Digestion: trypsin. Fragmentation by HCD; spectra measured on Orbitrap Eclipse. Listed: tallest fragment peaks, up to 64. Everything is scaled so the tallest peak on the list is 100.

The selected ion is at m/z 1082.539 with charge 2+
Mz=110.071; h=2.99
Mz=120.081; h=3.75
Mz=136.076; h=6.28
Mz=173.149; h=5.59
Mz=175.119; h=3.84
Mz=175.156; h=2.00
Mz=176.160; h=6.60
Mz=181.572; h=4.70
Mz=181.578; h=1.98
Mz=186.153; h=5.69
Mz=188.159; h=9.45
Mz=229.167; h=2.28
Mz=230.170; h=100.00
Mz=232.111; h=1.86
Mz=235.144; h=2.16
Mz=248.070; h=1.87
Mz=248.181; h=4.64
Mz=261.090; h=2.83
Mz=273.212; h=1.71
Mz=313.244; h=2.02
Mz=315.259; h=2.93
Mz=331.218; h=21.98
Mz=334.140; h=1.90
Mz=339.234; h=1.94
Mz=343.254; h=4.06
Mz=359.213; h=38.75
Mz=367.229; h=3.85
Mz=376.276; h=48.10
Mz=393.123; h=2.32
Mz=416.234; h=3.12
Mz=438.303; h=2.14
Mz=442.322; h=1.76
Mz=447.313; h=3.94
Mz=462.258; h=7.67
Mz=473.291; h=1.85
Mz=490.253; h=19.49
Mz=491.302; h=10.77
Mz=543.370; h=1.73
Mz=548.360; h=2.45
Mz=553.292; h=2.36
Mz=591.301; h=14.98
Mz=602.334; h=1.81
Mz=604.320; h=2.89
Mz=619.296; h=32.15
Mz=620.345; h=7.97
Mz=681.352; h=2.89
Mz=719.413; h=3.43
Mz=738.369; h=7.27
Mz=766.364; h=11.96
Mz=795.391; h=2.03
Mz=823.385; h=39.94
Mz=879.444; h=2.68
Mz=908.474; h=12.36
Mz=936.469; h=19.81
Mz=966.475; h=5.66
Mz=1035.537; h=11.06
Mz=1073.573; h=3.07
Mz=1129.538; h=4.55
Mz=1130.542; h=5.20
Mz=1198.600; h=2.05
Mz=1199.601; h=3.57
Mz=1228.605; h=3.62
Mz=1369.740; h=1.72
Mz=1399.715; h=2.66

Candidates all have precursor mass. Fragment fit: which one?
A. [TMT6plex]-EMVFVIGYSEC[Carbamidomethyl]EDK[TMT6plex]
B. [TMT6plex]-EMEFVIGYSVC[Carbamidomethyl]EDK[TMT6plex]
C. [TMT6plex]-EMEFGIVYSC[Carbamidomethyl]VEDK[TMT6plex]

C

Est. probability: 99%
Peak identities: y1 = 376.276 | y2 = 491.302 | y3 = 620.345 | y4 = 719.413 | y5 = 879.444 | y6 = 966.475 | y7 = 1129.538 | y8 = 1228.605 | b1 = 359.213 | b2 = 490.253 | b3 = 619.296 | b4 = 766.364 | b5 = 823.385 | b6 = 936.469 | b7 = 1035.537 | b8 = 1198.600 | y2-H2O = 473.291 | y3-H2O = 602.334 | a1 = 331.218 | a2 = 462.258 | a3 = 591.301 | a4 = 738.369 | a5 = 795.391 | a6 = 908.474 | internal SC[Carbamidomethyl] = 248.070 | internal ME = 261.090 | internal EFG = 334.140 | imm F = 120.081 | imm Y = 136.076 | intact tag = 230.170 | y7+i = 1130.542